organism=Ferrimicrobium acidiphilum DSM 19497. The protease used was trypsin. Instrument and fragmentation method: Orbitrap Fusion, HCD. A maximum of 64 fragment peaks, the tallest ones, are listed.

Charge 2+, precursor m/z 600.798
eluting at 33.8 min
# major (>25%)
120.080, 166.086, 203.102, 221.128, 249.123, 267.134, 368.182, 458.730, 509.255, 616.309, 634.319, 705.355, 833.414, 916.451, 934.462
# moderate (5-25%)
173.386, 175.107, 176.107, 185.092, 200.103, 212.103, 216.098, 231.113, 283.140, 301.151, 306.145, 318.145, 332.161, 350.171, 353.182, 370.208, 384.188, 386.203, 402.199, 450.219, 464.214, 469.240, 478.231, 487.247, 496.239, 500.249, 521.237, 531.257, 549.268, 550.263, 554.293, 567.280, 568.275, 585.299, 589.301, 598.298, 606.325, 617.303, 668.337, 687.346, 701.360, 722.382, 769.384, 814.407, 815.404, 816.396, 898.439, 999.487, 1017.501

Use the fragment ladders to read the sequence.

Taking the precursor at m/z 600.798 with its charge of 2+, we get a neutral mass of 1199.581 Da.

y ions read from the C-terminal end; the starting point is water plus a proton (19.018):
y1 166.086: +147.068 = F
y2 267.134: +101.048 = T
y3 368.182: +101.048 = T
y4 496.239: +128.057 = Q
y5 567.280: +71.041 = A
End of the y ladder to MH+: 633.31 = a gap that this step does not resolve

b ions read from the N-terminal end; the starting point is a proton (1.007):
b2 249.123: +248.116 = a gap, perhaps F + T
b4 464.214: +215.091 = a gap, perhaps N + T, or Q + S
b5 521.237: +57.023 = G
b6 634.319: +113.082 = L/I
b7 705.355: +71.036 = A
b8 833.414: +128.059 = Q
b9 934.462: +101.048 = T
Beyond the last b ion, up to the whole peptide (MH+, less water): 248.12 = a gap, perhaps F + T

These steps get as far as <248.116><215.091>GLAQTTF, leaving the gaps open. Any L could be I.

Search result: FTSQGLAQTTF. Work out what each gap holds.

The gap of 248.116 is FT, calculated 248.116.
The gap of 215.091 is SQ, calculated 215.091.
The peptide's calculated mass is 1199.582 Da.

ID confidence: high
Annotated peaks: 166.086 -> y1 | 267.134 -> y2 | 368.182 -> y3 | 496.239 -> y4 | 567.280 -> y5 | 249.123 -> b2 | 464.214 -> b4 | 521.237 -> b5 | 634.319 -> b6 | 705.355 -> b7 | 833.414 -> b8 | 934.462 -> b9 | 350.171 -> y3-H2O | 478.231 -> y4-H2O | 549.268 -> y5-H2O | 231.113 -> b2-H2O | 318.145 -> b3-H2O | 616.309 -> b6-H2O | 687.346 -> b7-H2O | 815.404 -> b8-H2O | 816.396 -> b8-NH3 | 916.451 -> b9-H2O | 1017.501 -> b10-H2O | 221.128 -> a2 | 606.325 -> a6 | 175.107 -> internal-TT-CO | 185.092 -> internal-TT-H2O | 200.103 -> internal-AQ | 203.102 -> internal-TT | 216.098 -> internal-SQ | 283.140 -> internal-AQT-H2O | 301.151 -> internal-AQT | 370.208 -> internal-QGLA | 386.203 -> internal-SQGL | 402.199 -> internal-AQTT | 120.080 -> Imm-F